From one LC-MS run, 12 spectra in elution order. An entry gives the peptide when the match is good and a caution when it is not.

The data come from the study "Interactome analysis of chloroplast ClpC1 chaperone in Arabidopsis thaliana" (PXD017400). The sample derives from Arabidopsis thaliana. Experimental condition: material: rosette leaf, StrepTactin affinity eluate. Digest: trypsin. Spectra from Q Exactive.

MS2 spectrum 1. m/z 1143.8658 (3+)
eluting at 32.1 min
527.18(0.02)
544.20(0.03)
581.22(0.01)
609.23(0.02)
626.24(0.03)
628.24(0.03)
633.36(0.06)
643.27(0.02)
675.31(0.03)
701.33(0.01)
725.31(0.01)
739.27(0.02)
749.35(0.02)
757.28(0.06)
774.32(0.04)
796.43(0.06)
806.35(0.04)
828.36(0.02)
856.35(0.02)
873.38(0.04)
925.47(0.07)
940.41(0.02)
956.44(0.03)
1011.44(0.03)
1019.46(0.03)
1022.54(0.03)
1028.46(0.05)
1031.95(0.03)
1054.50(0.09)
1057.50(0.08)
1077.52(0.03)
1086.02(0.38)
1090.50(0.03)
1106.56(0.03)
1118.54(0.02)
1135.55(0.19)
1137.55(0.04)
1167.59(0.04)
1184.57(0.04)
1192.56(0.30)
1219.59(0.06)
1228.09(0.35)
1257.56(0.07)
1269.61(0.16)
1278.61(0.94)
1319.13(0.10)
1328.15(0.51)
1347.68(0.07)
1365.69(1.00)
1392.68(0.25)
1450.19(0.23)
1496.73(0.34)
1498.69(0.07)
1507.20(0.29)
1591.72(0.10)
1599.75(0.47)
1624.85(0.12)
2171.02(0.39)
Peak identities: 633.36 = y6, 796.43 = y7, 925.47 = y8, 1054.50 = y9, 1167.59 = y10, 1365.69 = y12, 1496.73 = y13, 1057.50 = y20++, 2171.02 = y21, 1086.02 = y21++, 1135.55 = y22++, 1192.56 = y23++, 1228.09 = y24++, 1278.61 = y25++, 1328.15 = y26++, 1392.68 = y27++, 1450.19 = y28++, 1507.20 = y29++, 1591.72 = b31++, 1347.68 = y12-H2O, 1077.52 = y21-NH3++, 1219.59 = y24-NH3++, 1269.61 = y25-H2O++, 1319.13 = y26-H2O++, 1498.69 = y29-NH3++, 628.24 = b6-H2O, 757.28 = b7-H2O, 856.35 = b8-H2O
Proposed sequence: MVGENN(+0.98)EVTANVGGGSSSNKMPTLEEYGTNLTK, probability 0.85; or MVGENNEVTANVGGGSSSNKMPTLEEYGTNLTK at M+1, probability 0.10
Intensity explained: 82%; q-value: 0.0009; Protein's organism: Arabidopsis thaliana; Residues the ladder does not order: M1-E4, G14-K20, P22-T23, G28-L31, T32-K33

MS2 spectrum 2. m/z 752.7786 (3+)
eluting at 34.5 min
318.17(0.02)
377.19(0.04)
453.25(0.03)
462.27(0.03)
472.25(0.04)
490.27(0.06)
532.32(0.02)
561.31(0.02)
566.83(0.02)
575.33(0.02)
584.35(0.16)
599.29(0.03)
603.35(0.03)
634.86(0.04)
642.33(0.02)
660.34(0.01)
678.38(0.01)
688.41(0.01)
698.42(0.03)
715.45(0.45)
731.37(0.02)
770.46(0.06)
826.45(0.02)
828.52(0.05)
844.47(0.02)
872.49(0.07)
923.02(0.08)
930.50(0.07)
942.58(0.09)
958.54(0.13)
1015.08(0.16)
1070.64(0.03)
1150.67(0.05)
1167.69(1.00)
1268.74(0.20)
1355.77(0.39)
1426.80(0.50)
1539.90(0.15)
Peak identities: 715.45 = y6, 828.52 = y7, 942.58 = y8, 1070.64 = y9, 1167.69 = y10, 584.35 = y10++, 1268.74 = y11, 634.86 = y11++, 1355.77 = y12, 678.38 = y12++, 1426.80 = y13, 1539.90 = y14, 770.46 = y14++, 872.49 = y16++, 923.02 = y17++, 958.54 = y18++, 1015.08 = y19++, 1150.67 = y10-NH3, 575.33 = y10-H2O++, 698.42 = b7-H2O, 453.25 = int. PQNI
Proposed sequence: IIIATGFIASTPQNIPTTLKR at M+1, probability 0.99
Intensity explained: 88%; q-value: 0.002; Residues the ladder does not order: G6-F7, P16-R21

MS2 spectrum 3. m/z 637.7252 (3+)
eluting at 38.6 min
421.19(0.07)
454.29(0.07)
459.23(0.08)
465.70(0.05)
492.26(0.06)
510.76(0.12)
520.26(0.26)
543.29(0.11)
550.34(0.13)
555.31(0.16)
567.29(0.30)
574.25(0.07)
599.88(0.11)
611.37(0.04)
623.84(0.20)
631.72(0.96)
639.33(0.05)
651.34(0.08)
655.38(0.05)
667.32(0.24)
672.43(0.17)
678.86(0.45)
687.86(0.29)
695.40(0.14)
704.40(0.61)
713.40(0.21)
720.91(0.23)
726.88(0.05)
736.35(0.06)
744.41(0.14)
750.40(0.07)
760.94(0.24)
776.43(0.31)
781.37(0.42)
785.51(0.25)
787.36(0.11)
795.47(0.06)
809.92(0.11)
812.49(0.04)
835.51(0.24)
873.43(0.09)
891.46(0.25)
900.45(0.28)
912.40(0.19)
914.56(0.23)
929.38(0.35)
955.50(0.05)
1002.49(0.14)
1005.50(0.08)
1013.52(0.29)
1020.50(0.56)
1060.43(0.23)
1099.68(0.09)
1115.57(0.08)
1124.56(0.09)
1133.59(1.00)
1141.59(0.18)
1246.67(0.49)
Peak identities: 672.43 = y6, 785.51 = y7, 914.56 = y8, 1099.68 = y9, 550.34 = y9++, 599.88 = y10++, 835.51 = y14++, 812.49 = b7, 713.40 = b12++, 655.38 = y11-H2O++, 695.40 = b6-H2O, 795.47 = b7-NH3, 555.31 = b9-NH3++, 611.37 = b10-H2O++, 704.40 = b12-H2O++, 760.94 = b13-H2O++, 631.72 = precursor-H2O+++
Proposed sequence: QLTKLEVK(+57.02)EIADILLK, probability 0.40

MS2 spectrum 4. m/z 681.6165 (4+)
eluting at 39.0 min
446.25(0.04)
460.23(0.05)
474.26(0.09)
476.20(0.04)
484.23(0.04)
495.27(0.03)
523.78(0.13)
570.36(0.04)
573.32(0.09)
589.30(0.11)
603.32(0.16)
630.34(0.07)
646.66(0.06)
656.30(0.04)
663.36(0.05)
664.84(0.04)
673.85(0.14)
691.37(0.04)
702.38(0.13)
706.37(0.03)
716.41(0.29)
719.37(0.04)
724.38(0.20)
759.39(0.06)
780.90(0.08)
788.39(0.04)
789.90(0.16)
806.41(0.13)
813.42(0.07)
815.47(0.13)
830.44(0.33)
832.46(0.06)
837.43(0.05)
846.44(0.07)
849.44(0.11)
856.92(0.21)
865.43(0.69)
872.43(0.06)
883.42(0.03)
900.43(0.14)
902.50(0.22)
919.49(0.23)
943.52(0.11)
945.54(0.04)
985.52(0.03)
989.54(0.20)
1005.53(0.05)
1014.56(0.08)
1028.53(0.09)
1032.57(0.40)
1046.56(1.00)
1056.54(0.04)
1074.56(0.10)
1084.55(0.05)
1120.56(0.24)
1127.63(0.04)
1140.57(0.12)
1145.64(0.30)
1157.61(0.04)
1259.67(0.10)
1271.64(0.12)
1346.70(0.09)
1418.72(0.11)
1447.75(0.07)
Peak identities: 603.32 = y5, 716.41 = y6, 815.47 = y7, 902.50 = y8, 989.54 = y9, 495.27 = y9++, 1046.56 = y10, 523.78 = y10++, 1259.67 = y12, 630.34 = y12++, 1346.70 = y13, 673.85 = y13++, 1447.75 = y14, 724.38 = y14++, 846.44 = y16++, 806.41 = b7, 919.49 = b8, 1032.57 = b9, 837.43 = y16-H2O++, 788.39 = b7-H2O, 1014.56 = b9-H2O, 830.44 = b15-H2O++
Proposed sequence: TVDFKNTLLIMTSNVGSSVIEK(+57.02)GGR, probability 0.50; or TVDFKNTLLIMTSNVGSSVIE(+57.02)KGGR, probability 0.20

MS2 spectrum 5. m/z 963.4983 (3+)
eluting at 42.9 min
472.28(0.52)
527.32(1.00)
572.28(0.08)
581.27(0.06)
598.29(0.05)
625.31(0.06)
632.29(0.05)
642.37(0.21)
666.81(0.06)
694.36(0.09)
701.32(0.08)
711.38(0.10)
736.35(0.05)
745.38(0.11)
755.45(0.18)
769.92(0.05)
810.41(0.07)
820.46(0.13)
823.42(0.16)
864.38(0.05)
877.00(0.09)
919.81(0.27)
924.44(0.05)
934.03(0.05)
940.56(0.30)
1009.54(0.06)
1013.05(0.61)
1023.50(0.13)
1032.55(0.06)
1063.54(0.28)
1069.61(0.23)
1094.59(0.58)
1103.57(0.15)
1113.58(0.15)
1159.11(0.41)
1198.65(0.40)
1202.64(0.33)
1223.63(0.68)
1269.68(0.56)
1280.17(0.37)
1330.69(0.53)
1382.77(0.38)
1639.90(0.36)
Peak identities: 527.32 = y5, 642.37 = y6, 755.45 = y7, 940.56 = y9, 1069.61 = y10, 1198.65 = y11, 1269.68 = y12, 1382.77 = y13, 1639.90 = y15, 820.46 = y15++, 877.00 = y16++, 934.03 = y17++, 1013.05 = y19++, 1094.59 = y20++, 1159.11 = y21++, 1223.63 = y22++, 1280.17 = y23++, 1330.69 = y24++, 572.28 = b5, 701.32 = b6, 864.38 = b7, 810.41 = b14++
Proposed sequence: MPTLEEYGTNLT(+27.99)KLAEEGKLDPVVGR, probability 0.60; or MPTLEEYGTNLTK(+27.99)LAEEGKLDPVVGR, probability 0.30

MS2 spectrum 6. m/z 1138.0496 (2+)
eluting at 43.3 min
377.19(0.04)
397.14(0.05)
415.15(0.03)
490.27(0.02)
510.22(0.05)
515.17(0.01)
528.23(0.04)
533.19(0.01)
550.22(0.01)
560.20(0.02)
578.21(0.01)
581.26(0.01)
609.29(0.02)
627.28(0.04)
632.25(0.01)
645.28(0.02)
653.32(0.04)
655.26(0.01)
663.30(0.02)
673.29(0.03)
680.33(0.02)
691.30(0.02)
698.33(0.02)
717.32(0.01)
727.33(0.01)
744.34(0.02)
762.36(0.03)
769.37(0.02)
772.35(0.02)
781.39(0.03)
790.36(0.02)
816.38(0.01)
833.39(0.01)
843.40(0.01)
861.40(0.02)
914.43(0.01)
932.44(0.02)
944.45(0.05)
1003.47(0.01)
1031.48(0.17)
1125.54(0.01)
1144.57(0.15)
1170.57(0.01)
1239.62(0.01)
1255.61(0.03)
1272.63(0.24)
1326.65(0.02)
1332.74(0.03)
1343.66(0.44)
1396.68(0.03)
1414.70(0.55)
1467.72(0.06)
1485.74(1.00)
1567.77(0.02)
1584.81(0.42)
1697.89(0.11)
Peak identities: 490.27 = y4, 653.32 = y5, 781.39 = y6, 944.45 = y7, 1031.48 = y8, 1144.57 = y9, 1272.63 = y10, 1343.66 = y11, 1414.70 = y12, 1485.74 = y13, 1584.81 = y14, 1697.89 = y15, 578.21 = b5, 691.30 = b6, 790.36 = b7, 861.40 = b8, 932.44 = b9, 1003.47 = b10, 1255.61 = y10-NH3, 1396.68 = y12-H2O, 1467.72 = y13-H2O, 1567.77 = y14-NH3, 560.20 = b5-H2O, 673.29 = b6-H2O, 772.35 = b7-H2O, 843.40 = b8-H2O, 914.43 = b9-H2O, 550.22 = a5, 663.30 = a6, 762.36 = a7
Proposed sequence: YTD(-18.01)ESLVAAAQLSYQYISDR, probability 0.45; or YTDE(-18.01)SLVAAAQLSYQYISDR, probability 0.20; or YT(-18.01)DESLVAAAQLSYQYISDR, probability 0.15; or YTDES(-18.01)LVAAAQLSYQYISDR, probability 0.10
Protein's organism: Arabidopsis thaliana

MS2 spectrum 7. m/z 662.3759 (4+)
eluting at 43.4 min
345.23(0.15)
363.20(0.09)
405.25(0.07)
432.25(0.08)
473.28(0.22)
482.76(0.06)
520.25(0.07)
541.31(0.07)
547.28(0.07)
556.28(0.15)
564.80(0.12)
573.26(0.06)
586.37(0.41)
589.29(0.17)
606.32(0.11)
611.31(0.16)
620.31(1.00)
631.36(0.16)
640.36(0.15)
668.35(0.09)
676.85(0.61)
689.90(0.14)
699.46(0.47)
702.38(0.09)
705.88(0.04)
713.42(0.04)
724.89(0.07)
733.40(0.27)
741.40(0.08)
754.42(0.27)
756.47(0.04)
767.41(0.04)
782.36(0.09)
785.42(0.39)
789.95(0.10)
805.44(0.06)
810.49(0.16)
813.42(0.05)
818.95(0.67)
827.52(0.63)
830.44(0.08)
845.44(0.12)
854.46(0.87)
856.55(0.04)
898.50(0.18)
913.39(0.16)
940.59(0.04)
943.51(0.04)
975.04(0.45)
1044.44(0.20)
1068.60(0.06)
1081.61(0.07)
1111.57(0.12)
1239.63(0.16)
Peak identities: 785.42 = y9, 898.50 = y10, 1068.60 = y12, 363.20 = b6++, 1111.57 = b10, 556.28 = b10++, 1239.63 = b11, 620.31 = b11++, 676.85 = b12++, 733.40 = b13++, 789.95 = b14++, 640.36 = b18+++, 767.41 = y9-H2O, 482.76 = b9-H2O++, 547.28 = b10-H2O++, 611.31 = b11-H2O++, 668.35 = b12-NH3++, 724.89 = b13-NH3++
Proposed sequence: RLGHNFVGTEQILLGLIGE(-18.01)GTGIAAK, probability 0.20; or RLGHNFVGTEQILLGLIGEGT(-18.01)GIAAK, probability 0.15

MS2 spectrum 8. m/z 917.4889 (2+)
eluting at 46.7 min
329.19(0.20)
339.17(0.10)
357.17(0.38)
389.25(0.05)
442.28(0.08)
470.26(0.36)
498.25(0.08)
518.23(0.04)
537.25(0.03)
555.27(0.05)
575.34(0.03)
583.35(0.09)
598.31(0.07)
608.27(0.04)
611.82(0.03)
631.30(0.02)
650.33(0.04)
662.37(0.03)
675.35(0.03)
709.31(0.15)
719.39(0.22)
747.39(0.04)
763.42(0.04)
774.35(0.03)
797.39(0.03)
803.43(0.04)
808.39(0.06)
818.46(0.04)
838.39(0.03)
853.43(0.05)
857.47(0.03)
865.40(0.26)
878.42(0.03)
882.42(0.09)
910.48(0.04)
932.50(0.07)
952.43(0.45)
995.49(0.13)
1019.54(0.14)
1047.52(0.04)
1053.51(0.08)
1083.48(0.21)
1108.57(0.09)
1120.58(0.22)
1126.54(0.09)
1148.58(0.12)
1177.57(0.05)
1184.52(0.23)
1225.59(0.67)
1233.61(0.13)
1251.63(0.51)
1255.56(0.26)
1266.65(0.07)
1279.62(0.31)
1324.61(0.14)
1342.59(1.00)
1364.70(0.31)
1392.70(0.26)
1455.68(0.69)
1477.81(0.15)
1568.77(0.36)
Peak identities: 389.25 = y3, 575.34 = y5, 662.37 = y6, 719.39 = y7, 818.46 = y8, 932.50 = y9, 1019.54 = y10, 1120.58 = y11, 1251.63 = y12, 1364.70 = y13, 1477.81 = y14, 357.17 = b3, 470.26 = b4, 583.35 = b5, 1233.61 = y12-H2O, 339.17 = b3-H2O
Proposed sequence: (+27.99)-NTLLIMTSNVGSSVIEK, probability 0.85
Intensity explained: 29%; Residues the ladder does not order: N1-L3, S13-V14, I15-K17

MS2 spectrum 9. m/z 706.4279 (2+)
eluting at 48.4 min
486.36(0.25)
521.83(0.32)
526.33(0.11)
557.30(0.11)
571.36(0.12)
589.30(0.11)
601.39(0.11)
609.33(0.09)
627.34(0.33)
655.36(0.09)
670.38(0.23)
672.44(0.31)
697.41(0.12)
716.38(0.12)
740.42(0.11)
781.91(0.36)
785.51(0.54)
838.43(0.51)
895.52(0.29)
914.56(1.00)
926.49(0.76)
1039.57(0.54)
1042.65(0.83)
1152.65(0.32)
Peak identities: 486.36 = y4, 601.39 = y5, 672.44 = y6, 785.51 = y7, 914.56 = y8, 1042.65 = y9, 521.83 = y9++, 571.36 = y10++, 627.34 = b5, 740.42 = b6, 926.49 = b8, 1039.57 = b9, 1152.65 = b10, 609.33 = b5-H2O, 697.41 = precursor-H2O++
Proposed sequence: (+27.99)-LEVKEIADILLK, probability 0.85
Intensity explained: 75%; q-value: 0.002; Residues the ladder does not order: L1-E2, L11-K12

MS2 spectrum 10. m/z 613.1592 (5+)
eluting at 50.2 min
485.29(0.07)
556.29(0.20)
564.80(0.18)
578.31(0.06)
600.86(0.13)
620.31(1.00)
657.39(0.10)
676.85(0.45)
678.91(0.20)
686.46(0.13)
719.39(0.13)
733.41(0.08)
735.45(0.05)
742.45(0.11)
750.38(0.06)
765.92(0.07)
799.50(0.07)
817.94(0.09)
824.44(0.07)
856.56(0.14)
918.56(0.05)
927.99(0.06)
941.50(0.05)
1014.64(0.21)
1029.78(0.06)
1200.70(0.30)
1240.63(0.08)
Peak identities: 686.46 = y6, 856.56 = y8, 1014.64 = y10, 1200.70 = y12, 657.39 = y13++, 742.45 = y15++, 578.31 = b5, 824.44 = b7, 556.29 = b10++, 620.31 = b11++, 676.85 = b12++, 733.41 = b13++
Proposed sequence: RLGHNFVGTEQILLGLIGEGTGIAAK(+57.02)VLK, probability 0.35

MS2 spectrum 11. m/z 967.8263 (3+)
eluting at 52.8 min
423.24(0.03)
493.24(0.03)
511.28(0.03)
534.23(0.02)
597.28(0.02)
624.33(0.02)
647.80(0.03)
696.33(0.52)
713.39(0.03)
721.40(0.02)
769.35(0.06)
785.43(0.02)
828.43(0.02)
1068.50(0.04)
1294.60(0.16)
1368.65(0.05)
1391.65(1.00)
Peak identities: 1068.50 = y9, 1294.60 = y11, 647.80 = y11++, 1391.65 = y12, 696.33 = y12++, 713.39 = b7, 624.33 = b6-H2O
Proposed sequence: EQVTALAAQGLSDLLPPEVAEAFW(+31.99)GEK, probability 0.35

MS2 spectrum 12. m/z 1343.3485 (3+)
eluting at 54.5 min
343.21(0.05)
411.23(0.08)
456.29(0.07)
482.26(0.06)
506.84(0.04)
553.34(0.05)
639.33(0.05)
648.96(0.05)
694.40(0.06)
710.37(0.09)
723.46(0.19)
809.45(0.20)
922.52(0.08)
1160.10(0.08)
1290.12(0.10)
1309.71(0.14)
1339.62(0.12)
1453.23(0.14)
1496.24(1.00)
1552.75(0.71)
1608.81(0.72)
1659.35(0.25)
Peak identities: 343.21 = y3, 456.29 = y4, 723.46 = y7, 1309.71 = y12, 1160.10 = y21++, 1659.35 = y30++, 639.33 = b6, 710.37 = b7, 809.45 = b8, 922.52 = b9, 482.26 = int. PLAEA
Proposed sequence: LDPLAEAVLLSDLDQDTVDFVAN(+0.98)FDNSQKEPAVLPAR at M+1, probability 0.55; or LDPLAEAVLLSDLDQDTVDFVANFDNSQKEPAVLPAR at M+2, probability 0.20; or LDPLAEAVLLSDLDQ(+0.98)DTVDFVANFDNSQKEPAVLPAR at M+1, probability 0.10